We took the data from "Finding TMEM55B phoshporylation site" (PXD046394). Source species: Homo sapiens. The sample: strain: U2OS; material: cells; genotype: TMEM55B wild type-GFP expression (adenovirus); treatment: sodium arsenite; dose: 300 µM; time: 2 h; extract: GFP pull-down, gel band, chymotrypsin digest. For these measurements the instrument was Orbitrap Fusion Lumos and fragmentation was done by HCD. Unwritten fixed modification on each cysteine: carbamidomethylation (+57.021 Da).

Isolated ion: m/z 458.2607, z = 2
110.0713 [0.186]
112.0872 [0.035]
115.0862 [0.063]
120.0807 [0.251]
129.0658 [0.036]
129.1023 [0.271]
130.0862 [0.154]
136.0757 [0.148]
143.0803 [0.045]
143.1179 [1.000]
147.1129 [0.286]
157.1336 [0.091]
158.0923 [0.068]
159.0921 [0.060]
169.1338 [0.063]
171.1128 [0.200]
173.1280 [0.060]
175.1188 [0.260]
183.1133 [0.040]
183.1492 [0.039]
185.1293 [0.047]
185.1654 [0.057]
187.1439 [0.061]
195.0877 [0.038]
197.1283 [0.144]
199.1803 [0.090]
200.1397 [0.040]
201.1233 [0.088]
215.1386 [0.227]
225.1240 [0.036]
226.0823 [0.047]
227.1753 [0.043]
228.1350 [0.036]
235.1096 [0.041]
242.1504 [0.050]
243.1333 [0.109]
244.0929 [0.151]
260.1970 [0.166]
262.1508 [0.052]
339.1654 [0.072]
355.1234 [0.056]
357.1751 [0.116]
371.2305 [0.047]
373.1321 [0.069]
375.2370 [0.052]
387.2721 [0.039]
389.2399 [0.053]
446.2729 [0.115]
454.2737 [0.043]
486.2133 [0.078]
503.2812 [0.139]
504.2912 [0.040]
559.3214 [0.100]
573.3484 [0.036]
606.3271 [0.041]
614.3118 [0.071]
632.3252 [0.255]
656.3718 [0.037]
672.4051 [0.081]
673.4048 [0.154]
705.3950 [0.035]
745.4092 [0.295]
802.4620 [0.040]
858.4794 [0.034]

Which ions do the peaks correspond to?
y1 +K 147.1129; y2 +L 260.1970; y3 +E 389.2399; y4 +N 503.2812; y5 +E 632.3252; y6 +L 745.4092; b2 +GL 171.1128; y1-H2O 129.1023; y1-NH3 130.0862; y3-H2O 371.2305; y5-H2O 614.3118; a2 143.1179; internal LEN-H2O 339.1654; internal LEN 357.1751

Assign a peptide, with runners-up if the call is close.
GLLENELK [99%]

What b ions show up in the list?
b2.